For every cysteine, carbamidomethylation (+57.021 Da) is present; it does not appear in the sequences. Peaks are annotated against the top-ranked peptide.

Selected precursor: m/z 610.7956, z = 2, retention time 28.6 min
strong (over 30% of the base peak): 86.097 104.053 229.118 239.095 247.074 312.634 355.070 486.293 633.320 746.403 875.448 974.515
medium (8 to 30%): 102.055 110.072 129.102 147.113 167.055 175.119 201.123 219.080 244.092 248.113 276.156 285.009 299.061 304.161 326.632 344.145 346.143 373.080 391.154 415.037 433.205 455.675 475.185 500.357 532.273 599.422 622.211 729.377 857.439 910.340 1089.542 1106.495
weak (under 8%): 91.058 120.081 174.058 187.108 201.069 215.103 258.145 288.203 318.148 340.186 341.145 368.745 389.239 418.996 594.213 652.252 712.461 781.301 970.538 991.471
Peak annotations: y1 at 175.119, y2 at 304.161, y3 at 433.205, y4 at 532.273, y5 at 633.320, y6 at 746.403, y7 at 875.448, y8 at 974.515, y9 at 1089.542, b2 at 247.074, b3 at 346.143, b4 at 475.185, y6-NH3 at 729.377, y7-H2O at 857.439, a2 at 219.080, a3 at 318.148, int(DV-CO) at 187.108, int(TV) at 201.123, int(DV) at 215.103, int(VE) at 229.118, int(DVE) at 344.145, imm L/I at 86.097, imm E at 102.055, imm M at 104.053
Sequence: MDVELTVEER
Probability: 0.99
Not ruled out: none found
PTMs: none; Monoisotopic mass: 1219.5755 Da; Mass error: +1.0 ppm; Intensity explained: 59%; Source protein: 14-3-3 protein epsilon (YWHAE, P62258); Position in protein: 33-42; Taxon: Homo sapiens; Neutral mass: 1219.577 Da; Residues whose order the peaks leave open: none

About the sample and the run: The sample material stems from Homo sapiens. Fragmentation was done with HCD.